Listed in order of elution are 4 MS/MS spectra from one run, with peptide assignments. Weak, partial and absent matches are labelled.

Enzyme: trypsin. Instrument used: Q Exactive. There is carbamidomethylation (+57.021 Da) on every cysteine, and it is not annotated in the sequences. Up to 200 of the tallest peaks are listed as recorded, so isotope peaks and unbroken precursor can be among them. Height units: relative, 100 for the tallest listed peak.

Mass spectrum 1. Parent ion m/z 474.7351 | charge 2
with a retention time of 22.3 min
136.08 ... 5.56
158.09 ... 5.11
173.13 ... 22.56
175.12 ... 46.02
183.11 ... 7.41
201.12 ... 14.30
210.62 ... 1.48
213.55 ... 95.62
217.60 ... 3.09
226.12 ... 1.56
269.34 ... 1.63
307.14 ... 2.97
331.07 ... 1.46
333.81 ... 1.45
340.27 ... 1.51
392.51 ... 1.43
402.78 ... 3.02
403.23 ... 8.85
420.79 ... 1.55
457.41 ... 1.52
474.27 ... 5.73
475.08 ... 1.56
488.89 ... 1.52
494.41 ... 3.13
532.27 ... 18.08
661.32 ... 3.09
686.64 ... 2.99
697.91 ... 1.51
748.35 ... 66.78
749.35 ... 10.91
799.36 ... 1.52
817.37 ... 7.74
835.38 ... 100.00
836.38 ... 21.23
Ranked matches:
* TVSEQ(deam)EVR: 99%
PTMs: deamidation on Q5 | Molecular formula: C38H65N11O17 | Calculated monoisotopic mass: 947.4560 Da | Precursor mass error: -0.4 ppm | Precursor neutral mass: 947.456 Da
Peaks accounted for: [(158.09, "y_1-NH3"), (173.13, "a_2"), (175.12, "y_1"), (183.11, "b_2-H2O"), (201.12, "b_2"), (403.23, "y_3"), (532.27, "y_4"), (661.32, "y_5"), (748.35, "y_6"), (749.35, "y_6 M+1")]

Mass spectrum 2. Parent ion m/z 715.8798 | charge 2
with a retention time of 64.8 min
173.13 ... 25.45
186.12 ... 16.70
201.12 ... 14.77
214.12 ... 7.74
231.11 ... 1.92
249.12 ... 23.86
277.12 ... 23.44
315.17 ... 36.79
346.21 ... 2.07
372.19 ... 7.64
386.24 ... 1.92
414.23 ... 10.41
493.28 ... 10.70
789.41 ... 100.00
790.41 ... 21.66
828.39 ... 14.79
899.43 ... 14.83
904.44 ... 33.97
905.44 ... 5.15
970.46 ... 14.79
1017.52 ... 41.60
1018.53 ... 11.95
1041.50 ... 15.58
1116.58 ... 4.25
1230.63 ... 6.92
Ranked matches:
* SINVLDP(ox)TSELAR: 35%
Precursor neutral mass: 1429.745 Da
Peaks accounted for: [(173.13, "a_2"), (186.12, "int(NV-CO)"), (201.12, "b_2"), (214.12, "int(NV)"), (315.17, "b_3"), (386.24, "a_4"), (414.23, "b_4"), (789.41, "y_7"), (790.41, "y_7 M+1"), (904.44, "y_8"), (905.44, "y_8 M+1"), (1017.52, "y_9"), (1018.53, "y_9 M+1"), (1116.58, "y_10"), (1230.63, "y_11")]

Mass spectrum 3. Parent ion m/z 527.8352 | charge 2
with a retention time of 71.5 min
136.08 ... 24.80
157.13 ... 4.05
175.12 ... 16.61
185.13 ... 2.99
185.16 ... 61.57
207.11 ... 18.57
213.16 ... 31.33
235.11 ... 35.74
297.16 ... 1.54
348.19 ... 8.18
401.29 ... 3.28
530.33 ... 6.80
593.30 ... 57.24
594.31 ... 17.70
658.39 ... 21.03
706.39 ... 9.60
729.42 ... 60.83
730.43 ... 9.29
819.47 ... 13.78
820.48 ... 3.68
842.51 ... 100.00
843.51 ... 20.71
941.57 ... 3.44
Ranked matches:
* LVIAQQ(deam)LLR: 95%
PTMs: deamidation on Q6 | Molecular formula: C48H87N13O13 | Calculated monoisotopic mass: 1053.6546 Da | Precursor mass error: +1.2 ppm | Precursor neutral mass: 1053.656 Da
Peaks accounted for: [(157.13, "int(IA-CO)"), (175.12, "y_1"), (185.13, "int(IA)"), (185.16, "a_2"), (213.16, "b_2"), (401.29, "y_3"), (530.33, "y_4"), (658.39, "y_5"), (729.42, "y_6"), (730.43, "y_6 M+1"), (842.51, "y_7"), (843.51, "y_7 M+1"), (941.57, "y_8")]

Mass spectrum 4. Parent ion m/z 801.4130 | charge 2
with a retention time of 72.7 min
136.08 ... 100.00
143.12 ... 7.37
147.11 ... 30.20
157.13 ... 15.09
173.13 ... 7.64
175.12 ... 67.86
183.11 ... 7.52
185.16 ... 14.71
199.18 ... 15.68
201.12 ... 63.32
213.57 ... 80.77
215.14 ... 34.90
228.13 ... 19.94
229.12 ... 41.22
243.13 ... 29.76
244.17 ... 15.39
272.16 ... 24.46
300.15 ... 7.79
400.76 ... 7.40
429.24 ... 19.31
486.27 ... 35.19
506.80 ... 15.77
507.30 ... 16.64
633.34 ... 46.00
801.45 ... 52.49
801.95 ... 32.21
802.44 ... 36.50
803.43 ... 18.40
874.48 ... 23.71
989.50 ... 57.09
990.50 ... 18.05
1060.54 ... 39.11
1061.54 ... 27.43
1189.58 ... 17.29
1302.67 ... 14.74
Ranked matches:
* ADLLEAN(deam)AGIFGPQGK: 99%
PTMs: deamidation on N7 | Molecular formula: C71H112N18O24 | Calculated monoisotopic mass: 1600.8097 Da | Precursor mass error: +1.1 ppm | Precursor neutral mass: 1600.811 Da
Peaks accounted for: [(147.11, "y_1"), (272.16, "a_3"), (300.15, "b_3"), (429.24, "y_4"), (486.27, "y_5"), (633.34, "y_6"), (803.43, "y_8"), (874.48, "y_9"), (989.50, "y_10"), (990.50, "y_10 M+1"), (1060.54, "y_11"), (1061.54, "y_11 M+1"), (1189.58, "y_12"), (1302.67, "y_13")]